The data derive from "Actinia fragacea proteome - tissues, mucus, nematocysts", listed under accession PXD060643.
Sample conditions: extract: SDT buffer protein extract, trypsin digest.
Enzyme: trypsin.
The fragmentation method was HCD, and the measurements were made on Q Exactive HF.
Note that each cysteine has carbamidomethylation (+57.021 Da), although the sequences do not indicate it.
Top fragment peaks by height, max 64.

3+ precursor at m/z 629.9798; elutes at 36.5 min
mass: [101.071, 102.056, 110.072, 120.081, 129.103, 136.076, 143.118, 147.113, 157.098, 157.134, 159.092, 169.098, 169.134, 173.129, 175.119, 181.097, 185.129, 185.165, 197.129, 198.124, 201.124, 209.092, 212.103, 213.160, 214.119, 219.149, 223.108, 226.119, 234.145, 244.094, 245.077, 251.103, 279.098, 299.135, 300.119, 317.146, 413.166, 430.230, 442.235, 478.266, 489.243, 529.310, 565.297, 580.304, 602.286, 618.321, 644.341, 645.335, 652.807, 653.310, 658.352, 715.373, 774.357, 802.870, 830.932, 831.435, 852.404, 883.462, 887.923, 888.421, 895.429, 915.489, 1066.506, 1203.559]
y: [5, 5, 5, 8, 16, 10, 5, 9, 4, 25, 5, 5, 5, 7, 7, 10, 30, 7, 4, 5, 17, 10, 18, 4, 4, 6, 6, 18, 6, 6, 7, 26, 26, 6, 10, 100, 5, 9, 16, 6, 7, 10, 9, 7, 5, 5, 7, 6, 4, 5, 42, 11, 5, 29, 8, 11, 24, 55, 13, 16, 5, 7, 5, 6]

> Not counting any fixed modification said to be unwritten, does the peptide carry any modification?
Nope.

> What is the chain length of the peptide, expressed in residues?
It has 17 residues.

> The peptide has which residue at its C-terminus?
Lysine, K.

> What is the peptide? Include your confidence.
IAVGGWTHEEKDSPFSK
Posterior probability: 0.99

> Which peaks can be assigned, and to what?
102.056 imm. E; 110.072 imm. H; 120.081 imm. F; 129.103 y1-H2O; 147.113 y1; 157.134 a2; 159.092 imm. W; 185.129 b2; 214.119 internal-VGG; 234.145 y2; 300.119 internal-DSP; 478.266 y4; 565.297 y5; 602.286 y10^2; 652.807 y11^2; 653.310 b12-H2O^2; 774.357 y13^2; 802.870 y14^2; 852.404 y15^2; 887.923 y16^2; 888.421 y16^2 M+1; 1066.506 y9; 1203.559 y10

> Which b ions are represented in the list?
b2.

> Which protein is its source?
Acidic mammalian chitinase-like (LOC116305530, A0A6P8IZG9, Actinia tenebrosa), residues 94 to 110.

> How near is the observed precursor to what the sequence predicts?
The calculated m/z comes out at 629.9794, for an error of +0.7 ppm.